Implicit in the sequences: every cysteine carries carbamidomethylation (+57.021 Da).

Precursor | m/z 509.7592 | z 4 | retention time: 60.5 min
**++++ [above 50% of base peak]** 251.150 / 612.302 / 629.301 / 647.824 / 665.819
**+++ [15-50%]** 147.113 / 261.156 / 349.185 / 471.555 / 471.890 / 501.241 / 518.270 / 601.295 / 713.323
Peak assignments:
| m/z | ion |
|---|---|
| 147.113 | y1 +K |
| 612.302 | y10^2 |
| 647.824 | y11^2 +A |
| 501.241 | b4 |
| 629.301 | b5 +Q |
Rank 1: SREQQLADQSRPYDSKK, probable
Formula: C84H138N28O31 | Error: -0.3 ppm | Cleavages seen: 5 of 16 | Protein match: Myosin-1 (myo-1, P02567) | Species: Caenorhabditis elegans | Residues the ladder does not order: S1-Q4, D8-K16

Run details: Sample origin: Caenorhabditis elegans. The digest was prepared with trypsin. Mass spectrometer: Q Exactive HF. Fragmentation method: HCD.